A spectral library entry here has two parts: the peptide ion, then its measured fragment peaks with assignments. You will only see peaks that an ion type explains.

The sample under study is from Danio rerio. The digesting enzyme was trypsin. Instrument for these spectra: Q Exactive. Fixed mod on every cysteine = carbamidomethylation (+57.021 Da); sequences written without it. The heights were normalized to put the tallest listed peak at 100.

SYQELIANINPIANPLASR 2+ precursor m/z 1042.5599
175.118 14 y1
183.148 6 internal-PI-CO
186.087 6 internal-AN
211.144 7 internal-PI
215.138 8 internal-EL-CO
223.107 15 a2
228.133 8 internal-NI
243.133 7 internal-EL
251.101 9 b2
258.107 23 internal-QE
262.150 8 y2
292.127 7 internal-YQ
333.188 7 y3
371.191 22 internal-QEL
379.158 8 b3
421.170 10 internal-YQE
490.191 9 b4-H2O
508.203 34 b4
526.298 9 y5-NH3
543.323 47 y5
603.277 16 b5-H2O
621.286 21 b5
657.367 24 y6
728.407 19 y7
734.373 12 b6
805.400 12 b7
902.434 8 b8-NH3
919.450 8 b8
938.539 78 y9
1032.532 11 b9
1035.547 7 y10-NH3
1052.582 100 y10
1165.671 35 y11
1262.686 6 y12-NH3
1279.707 57 y12
1333.729 11 y13-NH3
1350.748 87 y13
1463.835 41 y14
1576.912 7 y15
1577.911 9 y15 isotope
Match confidence: 0.99